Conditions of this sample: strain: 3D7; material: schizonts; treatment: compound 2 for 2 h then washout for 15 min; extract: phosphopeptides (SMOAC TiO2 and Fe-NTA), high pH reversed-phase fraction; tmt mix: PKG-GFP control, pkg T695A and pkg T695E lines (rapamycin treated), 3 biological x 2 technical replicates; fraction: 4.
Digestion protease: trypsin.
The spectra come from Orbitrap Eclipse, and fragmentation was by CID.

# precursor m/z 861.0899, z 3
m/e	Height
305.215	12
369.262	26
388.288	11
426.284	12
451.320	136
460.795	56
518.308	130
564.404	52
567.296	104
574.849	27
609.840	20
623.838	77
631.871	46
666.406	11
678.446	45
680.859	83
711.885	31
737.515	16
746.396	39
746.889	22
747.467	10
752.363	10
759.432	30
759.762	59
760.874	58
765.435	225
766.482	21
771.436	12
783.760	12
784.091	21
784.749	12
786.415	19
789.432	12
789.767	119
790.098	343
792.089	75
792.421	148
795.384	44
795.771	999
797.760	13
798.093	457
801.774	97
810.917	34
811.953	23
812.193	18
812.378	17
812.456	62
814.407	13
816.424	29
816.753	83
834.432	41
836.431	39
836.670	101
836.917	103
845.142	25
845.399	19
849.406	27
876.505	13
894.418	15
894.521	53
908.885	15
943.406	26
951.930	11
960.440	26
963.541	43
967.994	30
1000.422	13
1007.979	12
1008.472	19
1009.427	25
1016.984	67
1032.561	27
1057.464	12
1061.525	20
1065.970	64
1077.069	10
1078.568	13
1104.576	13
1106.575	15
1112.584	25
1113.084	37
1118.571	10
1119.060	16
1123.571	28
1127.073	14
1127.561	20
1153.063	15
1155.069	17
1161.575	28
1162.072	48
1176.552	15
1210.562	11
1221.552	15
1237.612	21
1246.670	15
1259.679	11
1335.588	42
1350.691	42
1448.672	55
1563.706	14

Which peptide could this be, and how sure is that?
  [TMTpro]-K[TMTpro]NS[Phospho]DINC[Carbamidomethyl]S[Phospho]ESNIK[TMTpro]: 95%

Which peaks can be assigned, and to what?
y1+ at 451.32, b4-H3PO4++ at 518.31, b4++ at 567.30, b6++ at 680.86, b5++ at 623.84, b12-H3PO4++ at 1016.98, b12++ at 1065.97, b7++ at 760.87, b3-H3PO4++ at 460.80, y9+ at 1448.67, y5+ at 894.52, y2+ at 564.40, b6-H3PO4++ at 631.87, y3+ at 678.45, b8-H3PO4++ at 795.38, y6-H3PO4+ at 963.54, y9-H3PO4+ at 1350.69, y8+ at 1335.59, b7-H3PO4++ at 711.89, y7-H3PO4+ at 1123.57, b5-H3PO4++ at 574.85, b1++ at 369.26, b10-H2O++ at 943.41, b11-H3PO4++ at 960.44, b11++ at 1009.43, y8-H3PO4+ at 1237.61, y6+ at 1061.53, b1+ at 737.52, b9++ at 908.89, b5+ at 1246.67, y7+ at 1221.55, y10+ at 1563.71, y5-H2O+ at 876.51, b11-H2O++ at 1000.42, tag ion at 305.22, b2++ at 426.28, b12-NH3++ at 1057.46, b7-NH3++ at 752.36, y4-H2O+ at 747.47

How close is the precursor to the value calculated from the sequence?
Theoretical m/z 861.0899; mass error 0.0 ppm.

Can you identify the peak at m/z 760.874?
That's b7++ at m/z 760.874, in other words the first 7 residues (KNSDINC), charge 2+.

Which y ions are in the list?
y1, y2, y3, y5, y6, y7, y8, y9 and y10.

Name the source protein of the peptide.
Uncharacterized protein (PF3D7_1419600, Q8ILQ4), residues 423 to 435.